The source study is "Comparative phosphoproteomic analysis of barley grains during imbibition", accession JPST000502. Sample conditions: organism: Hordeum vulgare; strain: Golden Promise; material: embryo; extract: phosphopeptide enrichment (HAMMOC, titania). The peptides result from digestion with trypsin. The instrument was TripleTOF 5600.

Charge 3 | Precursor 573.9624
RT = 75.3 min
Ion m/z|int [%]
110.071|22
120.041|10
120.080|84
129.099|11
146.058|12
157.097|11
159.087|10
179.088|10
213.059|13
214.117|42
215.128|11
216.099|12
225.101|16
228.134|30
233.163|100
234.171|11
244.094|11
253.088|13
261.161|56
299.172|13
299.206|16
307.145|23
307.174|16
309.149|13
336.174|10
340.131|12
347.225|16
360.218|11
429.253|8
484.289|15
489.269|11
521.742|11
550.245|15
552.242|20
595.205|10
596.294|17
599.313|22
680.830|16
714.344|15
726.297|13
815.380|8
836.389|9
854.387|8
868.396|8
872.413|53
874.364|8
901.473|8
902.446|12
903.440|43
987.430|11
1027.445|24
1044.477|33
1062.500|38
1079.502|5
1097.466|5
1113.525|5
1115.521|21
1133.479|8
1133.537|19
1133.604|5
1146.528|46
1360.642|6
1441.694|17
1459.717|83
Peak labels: y3+ = 347.225 | y4+ = 484.289 | y5+ = 599.313 | y6+ = 714.344 | y7+ = 815.380 | y8+ = 872.413 | y9+ = 1062.500 | y10+ = 1133.537 | y13+ = 1360.642 | y13++ = 680.830 | y14+ = 1459.717 | b2+ = 261.161 | y8-H2O+ = 854.387 | y9-H2O+ = 1044.477 | y10-H2O+ = 1115.521 | y14-H2O+ = 1441.694 | a2+ = 233.163 | internal-VG = 157.097 | internal-HS = 225.101 | internal-GGL = 228.134 | internal-GGLA = 299.172 | imm H = 110.071 | imm F = 120.080
Peptide candidates:
- LFVGGLAW[+3.9949]GTDDHSLK | strong, 90%
Modifications: oxidation to kynurenine on W8; Formula: C78H118N20O24; Monoisotopic mass: 1718.8628 Da; Explained intensity: 55%; Bond coverage: 10 of 15; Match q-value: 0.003; Measured neutral mass: 1718.865 Da